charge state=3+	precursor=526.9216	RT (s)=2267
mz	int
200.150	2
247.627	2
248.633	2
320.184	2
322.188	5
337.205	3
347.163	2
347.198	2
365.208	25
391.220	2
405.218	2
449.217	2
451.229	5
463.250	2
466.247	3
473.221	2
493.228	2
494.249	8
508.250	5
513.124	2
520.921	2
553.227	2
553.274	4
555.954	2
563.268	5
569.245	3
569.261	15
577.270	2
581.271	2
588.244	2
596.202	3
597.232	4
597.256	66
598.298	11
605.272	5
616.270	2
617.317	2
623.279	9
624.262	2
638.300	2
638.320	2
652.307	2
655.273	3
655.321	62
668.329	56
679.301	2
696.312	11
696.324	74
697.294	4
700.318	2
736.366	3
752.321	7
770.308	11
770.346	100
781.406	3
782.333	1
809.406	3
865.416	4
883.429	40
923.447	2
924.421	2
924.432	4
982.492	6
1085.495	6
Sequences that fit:
#1 RAHECVIDGFERF | firm
Modified residues: none | Formula: C69H103N21O20S | Mass error: +1.3 ppm | Backbone bonds with an ion: 9 of 12 | Measured neutral mass: 1577.743 Da | Order not shown by the fragments: R1-H3, R12-F13
Peak annotations: 322.19 [y2], 451.23 [y3], 598.30 [y4], 655.32 [y5], 770.35 [y6], 883.43 [y7], 982.49 [y8], 1085.50 [y9], 365.21 [b3], 494.25 [b4], 247.63 [b4 2+], 597.26 [b5], 696.32 [b6], 809.41 [b7], 924.43 [b8], 581.27 [y4-NH3], 638.30 [y5-NH3], 865.42 [y7-H2O], 347.20 [b3-H2O], 679.30 [b6-NH3], 200.15 [a2], 337.21 [a3], 569.26 [a5], 668.33 [a6], 520.92 [precursor-H2O 3+]

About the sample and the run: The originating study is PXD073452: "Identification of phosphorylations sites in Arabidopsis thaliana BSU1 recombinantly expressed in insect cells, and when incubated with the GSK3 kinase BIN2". The sample was sourced from Arabidopsis thaliana. enzyme=chymotrypsin.